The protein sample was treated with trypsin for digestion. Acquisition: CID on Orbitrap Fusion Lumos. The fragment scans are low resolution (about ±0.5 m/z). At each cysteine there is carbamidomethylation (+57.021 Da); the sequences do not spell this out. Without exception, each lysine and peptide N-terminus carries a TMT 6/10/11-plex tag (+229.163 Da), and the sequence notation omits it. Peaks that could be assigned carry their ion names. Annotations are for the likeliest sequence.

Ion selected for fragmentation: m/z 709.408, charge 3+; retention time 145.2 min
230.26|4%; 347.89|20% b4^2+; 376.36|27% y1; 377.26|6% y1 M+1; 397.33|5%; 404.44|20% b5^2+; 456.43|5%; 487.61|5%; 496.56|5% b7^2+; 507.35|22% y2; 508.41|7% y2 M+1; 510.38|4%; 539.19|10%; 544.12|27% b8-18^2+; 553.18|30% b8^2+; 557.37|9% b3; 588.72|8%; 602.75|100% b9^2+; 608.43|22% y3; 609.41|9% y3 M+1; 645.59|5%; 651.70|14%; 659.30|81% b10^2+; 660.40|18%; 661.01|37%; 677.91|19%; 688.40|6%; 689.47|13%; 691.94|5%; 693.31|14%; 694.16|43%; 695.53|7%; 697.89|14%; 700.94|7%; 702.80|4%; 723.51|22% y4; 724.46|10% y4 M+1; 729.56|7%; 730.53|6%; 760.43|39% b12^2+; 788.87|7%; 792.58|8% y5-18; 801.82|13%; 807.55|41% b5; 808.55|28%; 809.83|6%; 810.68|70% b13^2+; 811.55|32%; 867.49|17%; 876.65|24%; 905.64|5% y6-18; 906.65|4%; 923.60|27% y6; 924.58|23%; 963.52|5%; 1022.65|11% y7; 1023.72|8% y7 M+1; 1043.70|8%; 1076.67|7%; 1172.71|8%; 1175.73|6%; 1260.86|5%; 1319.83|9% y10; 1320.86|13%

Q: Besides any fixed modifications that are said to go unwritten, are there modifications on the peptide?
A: No, none to report.

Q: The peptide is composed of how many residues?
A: Length: 15 residues.

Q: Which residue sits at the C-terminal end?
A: Lysine, written K.

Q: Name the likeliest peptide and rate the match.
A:
- NVNHLPSLVLSDTMK: 0.99

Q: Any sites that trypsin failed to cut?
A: Missed cleavages: none.